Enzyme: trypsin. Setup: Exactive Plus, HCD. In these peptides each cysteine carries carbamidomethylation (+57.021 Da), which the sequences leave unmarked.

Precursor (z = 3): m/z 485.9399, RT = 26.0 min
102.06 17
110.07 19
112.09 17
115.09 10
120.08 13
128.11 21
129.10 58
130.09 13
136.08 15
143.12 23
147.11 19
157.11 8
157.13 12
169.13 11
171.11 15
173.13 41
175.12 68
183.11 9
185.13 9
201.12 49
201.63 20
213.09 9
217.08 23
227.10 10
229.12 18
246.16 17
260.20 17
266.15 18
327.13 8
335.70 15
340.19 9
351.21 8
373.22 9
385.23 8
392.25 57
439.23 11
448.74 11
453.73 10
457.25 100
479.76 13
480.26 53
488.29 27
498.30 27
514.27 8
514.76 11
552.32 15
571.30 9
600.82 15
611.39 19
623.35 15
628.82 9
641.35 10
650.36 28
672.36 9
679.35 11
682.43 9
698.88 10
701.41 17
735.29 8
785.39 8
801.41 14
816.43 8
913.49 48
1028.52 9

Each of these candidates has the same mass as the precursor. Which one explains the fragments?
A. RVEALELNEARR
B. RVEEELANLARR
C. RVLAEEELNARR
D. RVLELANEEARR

Option D: RVLELANEEARR. Matched fragment ions of the b and y series: 6 for A, 5 for B, 5 for C and 9 for D.

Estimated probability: 99%
Fragment ions: 175.12 y(1), 480.26 precursor-17^3+, 650.36 y(11)^2+, 498.30 b(4), 201.63 y(3)^2+, 611.39 b(5), 266.15 y(4)^2+, 102.06 imm(E), 112.09 imm(R-17), 600.82 y(10)^2+, 479.76 y(8)^2+, 641.35 b(11)^2+, 385.23 y(3)-17, 514.27 y(4)-17, 157.11 y(1)-18
Probably co-isolated: VTDLDPDNVGQRK/3 at m/z 486.25, with 147.11 y(1), 201.12 b(2), 488.29 y(4), 701.41 y(6), 816.43 y(7), 913.49 y(8), 1028.52 y(9)